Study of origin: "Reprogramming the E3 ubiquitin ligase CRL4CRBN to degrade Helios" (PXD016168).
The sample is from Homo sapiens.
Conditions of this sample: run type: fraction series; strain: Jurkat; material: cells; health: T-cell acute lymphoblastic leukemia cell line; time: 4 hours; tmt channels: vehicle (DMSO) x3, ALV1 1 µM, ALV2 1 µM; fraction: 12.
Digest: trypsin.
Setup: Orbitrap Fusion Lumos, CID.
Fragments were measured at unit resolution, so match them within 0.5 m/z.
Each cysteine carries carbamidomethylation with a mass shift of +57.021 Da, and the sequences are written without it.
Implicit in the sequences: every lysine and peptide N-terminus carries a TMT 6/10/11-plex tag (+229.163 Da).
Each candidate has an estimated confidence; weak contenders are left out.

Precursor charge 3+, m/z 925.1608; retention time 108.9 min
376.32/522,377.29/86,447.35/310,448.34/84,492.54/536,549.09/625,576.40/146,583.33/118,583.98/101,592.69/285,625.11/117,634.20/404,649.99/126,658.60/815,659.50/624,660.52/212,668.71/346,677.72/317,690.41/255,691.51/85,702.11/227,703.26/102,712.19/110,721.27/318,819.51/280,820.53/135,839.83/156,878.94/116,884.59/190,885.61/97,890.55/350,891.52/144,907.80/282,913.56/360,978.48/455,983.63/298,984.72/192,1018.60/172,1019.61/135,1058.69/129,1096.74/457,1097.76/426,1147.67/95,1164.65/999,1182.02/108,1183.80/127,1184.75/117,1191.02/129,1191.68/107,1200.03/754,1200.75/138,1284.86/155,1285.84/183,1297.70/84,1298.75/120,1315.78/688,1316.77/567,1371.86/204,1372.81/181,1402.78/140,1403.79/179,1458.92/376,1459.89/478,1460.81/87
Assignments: 376.32 y1 | 377.29 y1 isotope | 447.35 y2 | 448.34 y2 isotope | 492.54 b8^2 | 549.09 b9^2 | 576.40 y3 | 634.20 b11-H2O^2 | 658.60 y10^2 | 677.72 b12-H2O^2 | 690.41 y4 | 691.51 y4 isotope | 702.11 y11^2 | 819.51 y5 | 820.53 y5 isotope | 839.83 y14^2 | 884.59 b7 | 885.61 b7 isotope | 890.55 y6 | 891.52 y6 isotope | 978.48 b18^2 | 983.63 b8 | 984.72 b8 isotope | 1018.60 y7 | 1019.61 y7 isotope | 1096.74 b9 | 1147.67 y8 | 1183.80 b10 | 1184.75 b10 isotope | 1200.03 b22^2 | 1200.75 y9-H2O | 1284.86 b11 | 1297.70 y10-H2O | 1298.75 y10-NH3 | 1315.78 y10 | 1316.77 y10 isotope | 1371.86 b12 | 1372.81 b12 isotope | 1402.78 y11 | 1458.92 b13
Putative IDs:
1. LGSTAPQVLSTSSPAQ[Deamidated]QAENEAK [weak]
2. LGSTAPQVLSTSSPAQQ[Deamidated]AENEAK [very weak]
3. LGSTAPQVLSTSSPAQQAEN[Deamidated]EAK [very weak]
The doubt is over which residue is modified.
Protein: NSFL1 cofactor p47 (NSFL1C, Q9UNZ2)
Observed mass: 2772.461 Da